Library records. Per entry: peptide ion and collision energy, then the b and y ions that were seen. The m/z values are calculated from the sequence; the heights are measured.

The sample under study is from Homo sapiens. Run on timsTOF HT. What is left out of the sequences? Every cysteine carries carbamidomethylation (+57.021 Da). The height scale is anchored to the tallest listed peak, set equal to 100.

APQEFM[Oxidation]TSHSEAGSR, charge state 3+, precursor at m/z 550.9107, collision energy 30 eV
1. 319.172 <55> <y3>
2. 372.175 <78> <y7^2>
3. 390.210 <96> <y4>
4. 466.215 <86> <y9^2>
5. 519.252 <43> <y5>
6. 539.733 <68> <y10^2>
7. 606.284 <40> <y6>
8. 613.267 <62> <y11^2>
9. 677.788 <100> <y12^2>
10. 741.818 <69> <y13^2>
11. 743.343 <33> <y7>
12. 830.375 <33> <y8>
13. 931.423 <29> <y9>
14. 1078.458 <25> <y10>

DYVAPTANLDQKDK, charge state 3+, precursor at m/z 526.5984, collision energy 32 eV
1. 279.098 <28> <b2>
2. 390.235 <100> <y3>
3. 516.770 <36> <y9^2>
4. 518.293 <47> <y4>
5. 565.296 <48> <y10^2>
6. 600.815 <76> <y11^2>
7. 633.320 <66> <y5>
8. 746.404 <35> <y6>
9. 860.447 <39> <y7>
10. 931.484 <29> <y8>
11. 1032.532 <52> <y9>
12. 1129.585 <23> <y10>

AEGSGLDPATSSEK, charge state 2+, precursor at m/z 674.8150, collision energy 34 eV
1. 622.304 <60> <y6>
2. 630.273 <84> <b7>
3. 719.357 <100> <y7>
4. 798.363 <45> <b9>
5. 834.384 <52> <y8>

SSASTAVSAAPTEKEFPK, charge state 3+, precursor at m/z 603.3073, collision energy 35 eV
1. 246.108 <100> <b3>
2. 434.188 <23> <b5>
3. 523.779 <56> <y9^2>
4. 602.814 <47> <y11^2>
5. 648.372 <20> <y5>
6. 652.348 <61> <y12^2>
7. 687.867 <56> <y13^2>
8. 738.391 <33> <y14^2>
9. 777.414 <44> <y6>
10. 817.425 <29> <y16^2>
11. 878.462 <57> <y7>
12. 975.515 <87> <y8>
13. 1046.552 <32> <y9>
14. 1117.589 <32> <y10>
15. 1204.621 <25> <y11>

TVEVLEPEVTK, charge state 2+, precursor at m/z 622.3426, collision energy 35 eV
1. 330.166 <100> <b3>
2. 347.229 <94> <y3>
3. 429.234 <64> <b4>
4. 573.324 <56> <y5>
5. 815.451 <100> <y7>
6. 1043.562 <87> <y9>